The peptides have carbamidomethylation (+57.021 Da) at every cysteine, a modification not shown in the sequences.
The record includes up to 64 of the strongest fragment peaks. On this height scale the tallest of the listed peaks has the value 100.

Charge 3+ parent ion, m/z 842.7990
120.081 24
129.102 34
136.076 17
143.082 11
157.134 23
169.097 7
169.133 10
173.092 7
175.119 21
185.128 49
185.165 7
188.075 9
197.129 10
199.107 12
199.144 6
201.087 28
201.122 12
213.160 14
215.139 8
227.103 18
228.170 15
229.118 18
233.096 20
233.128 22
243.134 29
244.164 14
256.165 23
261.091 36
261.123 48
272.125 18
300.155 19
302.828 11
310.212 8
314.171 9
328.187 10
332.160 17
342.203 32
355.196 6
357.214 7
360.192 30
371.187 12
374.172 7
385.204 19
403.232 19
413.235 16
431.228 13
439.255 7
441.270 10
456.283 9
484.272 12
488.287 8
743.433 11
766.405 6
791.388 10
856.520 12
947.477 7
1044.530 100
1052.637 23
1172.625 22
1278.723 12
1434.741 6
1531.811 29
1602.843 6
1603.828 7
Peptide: LAAEVLEVVAPYVKPGVSTAELDR (almost certain, 99%)
Modifications: none
Calculated mass: 2525.3741 Da
Precursor error: +0.4 ppm
Intensity explained: 52%
Bond coverage: 12 of 23
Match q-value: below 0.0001
Organism: Proteus mirabilis
Stretches of unproven order: L1-A2, L6-V9, P11-V13, G16-V17, S18-E21, L22-D23
Assigned peaks: 175.119: y1; 403.232: y3; 791.388: y7; 947.477: y9; 1044.530: y10; 1172.625: y11; 1531.811: y14; 766.405: y14^2+; 1602.843: y15; 185.128: b2; 256.165: b3; 385.204: b4; 484.272: b5; 157.134: a2; 228.170: a3; 357.214: a4; 456.283: a5; 272.125: internal AAE; 300.155: internal AEV; 314.171: internal AEL; 328.187: internal EVV; 332.160: internal APY; 342.203: internal EVL; 360.192: internal PYV; 413.235: internal AEVL; 431.228: internal VAPY; 441.270: internal VLEV; 488.287: internal PYVK; 136.076: imm Y

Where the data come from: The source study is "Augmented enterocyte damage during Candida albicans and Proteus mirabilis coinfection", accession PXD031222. The study covers Candida albicans and Proteus mirabilis HI4320. Sample details: strain: HI4320; medium: KBM cell culture medium; treatment: none (unconditioned medium); time: 5 h. Cleavage enzyme: trypsin. Acquisition instrument: Q Exactive HF.